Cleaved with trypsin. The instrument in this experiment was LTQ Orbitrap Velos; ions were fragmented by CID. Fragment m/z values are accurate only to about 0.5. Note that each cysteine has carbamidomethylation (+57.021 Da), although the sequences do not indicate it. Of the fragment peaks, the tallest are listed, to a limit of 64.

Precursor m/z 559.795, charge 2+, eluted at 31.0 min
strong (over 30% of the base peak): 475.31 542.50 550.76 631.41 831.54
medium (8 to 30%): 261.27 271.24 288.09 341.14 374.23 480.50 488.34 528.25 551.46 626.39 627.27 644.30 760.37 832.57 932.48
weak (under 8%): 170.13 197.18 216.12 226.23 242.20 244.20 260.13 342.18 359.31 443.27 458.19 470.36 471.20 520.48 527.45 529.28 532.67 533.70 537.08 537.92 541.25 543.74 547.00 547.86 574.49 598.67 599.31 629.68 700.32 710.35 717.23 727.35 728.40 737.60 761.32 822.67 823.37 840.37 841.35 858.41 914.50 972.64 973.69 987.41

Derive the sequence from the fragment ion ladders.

Converting the precursor at m/z 559.795 (2+) to neutral mass gives 1117.575 Da.

Stepping through the y ions from the C-terminus, beginning from water plus a proton (19.018):
y2 261.27: +242.25 = a gap consistent with E + L/I, or K/Q + N
y3 374.23: +112.96 = L/I
y4 475.31: +101.08 = T
y5 574.49: +99.18 = V
y6 631.41: +56.92 = G
y7 760.37: +128.96 = E
y8 831.54: +71.17 = A
y9 932.48: +100.94 = T
How far from the last y ion to MH+? 186.10 = W

Series: b; read from: N-terminus; start: a proton (1.007):
b2 288.09: +287.08 = a gap consistent with M + R, or T + W
b3 359.31: +71.22 = A
b4 488.34: +129.03 = E
b ion 644.30: +155.96 = a gap consistent with R, or G + V
b ion 858.41: +214.11 = a gap consistent with D + V, or L/I + T
(MH+ - H2O) less the final b ion: 242.16 = a gap consistent with E + L/I, or K/Q + N

From these steps alone: WTAEGVTL[242.25]. I and L are not distinguished.

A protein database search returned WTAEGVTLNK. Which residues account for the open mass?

242.25 Da is NK, whose residues add up to 242.138.
Its calculated mass is 1117.577 Da, and the precursor gives 1117.575.

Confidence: 0.99
Fragment assignments: 261.27 -> y2 | 374.23 -> y3 | 475.31 -> y4 | 574.49 -> y5 | 631.41 -> y6 | 760.37 -> y7 | 831.54 -> y8 | 932.48 -> y9 | 288.09 -> b2 | 359.31 -> b3 | 488.34 -> b4 | 644.30 -> b6 | 858.41 -> b8 | 244.20 -> y2-NH3 | 914.50 -> y9-H2O | 341.14 -> b3-H2O | 470.36 -> b4-H2O | 528.25 -> b5-NH3 | 626.39 -> b6-H2O | 627.27 -> b6-NH3 | 727.35 -> b7-H2O | 840.37 -> b8-H2O | 260.13 -> a2 | 550.76 -> precursor-H2O++ | 761.32 -> y7 isotope | 832.57 -> y8 isotope